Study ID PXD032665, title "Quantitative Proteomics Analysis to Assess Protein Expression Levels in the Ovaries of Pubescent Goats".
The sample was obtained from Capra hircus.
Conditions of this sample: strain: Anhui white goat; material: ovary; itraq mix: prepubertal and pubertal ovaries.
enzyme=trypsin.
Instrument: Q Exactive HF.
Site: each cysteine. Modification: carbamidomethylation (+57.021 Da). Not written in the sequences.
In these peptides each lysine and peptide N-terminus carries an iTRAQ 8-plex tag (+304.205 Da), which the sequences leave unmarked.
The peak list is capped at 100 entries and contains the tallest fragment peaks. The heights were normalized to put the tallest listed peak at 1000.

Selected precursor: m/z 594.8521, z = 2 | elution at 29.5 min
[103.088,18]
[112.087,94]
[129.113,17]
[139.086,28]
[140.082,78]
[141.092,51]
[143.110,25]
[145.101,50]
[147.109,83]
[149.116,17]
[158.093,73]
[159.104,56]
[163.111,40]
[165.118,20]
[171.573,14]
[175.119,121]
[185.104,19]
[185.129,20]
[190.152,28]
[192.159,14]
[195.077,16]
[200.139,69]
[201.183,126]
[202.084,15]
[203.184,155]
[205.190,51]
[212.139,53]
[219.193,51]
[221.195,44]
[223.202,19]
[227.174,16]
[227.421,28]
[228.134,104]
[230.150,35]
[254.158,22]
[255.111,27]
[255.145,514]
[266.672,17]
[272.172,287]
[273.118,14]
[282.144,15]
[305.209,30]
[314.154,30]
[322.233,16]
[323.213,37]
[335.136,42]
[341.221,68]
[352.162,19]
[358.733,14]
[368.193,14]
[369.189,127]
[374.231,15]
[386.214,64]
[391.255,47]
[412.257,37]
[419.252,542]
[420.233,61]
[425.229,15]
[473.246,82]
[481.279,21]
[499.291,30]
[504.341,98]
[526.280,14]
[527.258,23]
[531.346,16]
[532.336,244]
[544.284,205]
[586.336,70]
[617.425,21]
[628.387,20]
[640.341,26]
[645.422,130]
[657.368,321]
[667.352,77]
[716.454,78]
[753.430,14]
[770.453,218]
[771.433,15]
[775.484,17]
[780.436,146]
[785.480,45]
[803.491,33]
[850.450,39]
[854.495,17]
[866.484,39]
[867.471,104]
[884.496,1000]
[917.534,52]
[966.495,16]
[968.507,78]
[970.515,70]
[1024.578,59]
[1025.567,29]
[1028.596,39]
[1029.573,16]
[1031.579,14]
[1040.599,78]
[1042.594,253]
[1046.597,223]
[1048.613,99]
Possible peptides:
#1 NILASNPR, probability 99%
Modified residues: only the fixed ones | Mass error: -2.8 ppm | Intensity explained: 46% | Bonds covered: 7 of 7 | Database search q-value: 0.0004 | Precursor neutral mass: 1187.690 Da | Residues the ladder does not order: none
Fragment annotation:
112.087 immonium R-NH3
129.113 immonium R
158.093 y1-NH3
175.119 y1
185.129 int. LA
227.174 int. IL
255.145 y2-NH3
272.172 y2
273.118 int. ASN
369.189 y3-NH3
386.214 y3
391.255 a1
419.252 b1
473.246 y4
504.341 a2
526.280 y5-H2O
527.258 y5-NH3
532.336 b2
544.284 y5
586.336 precursor-NH3 2+
617.425 a3
628.387 b3-NH3
640.341 y6-NH3
645.422 b3
657.368 y6
716.454 b4
753.430 y7-NH3
770.453 y7
785.480 b5-H2O
803.491 b5
917.534 b6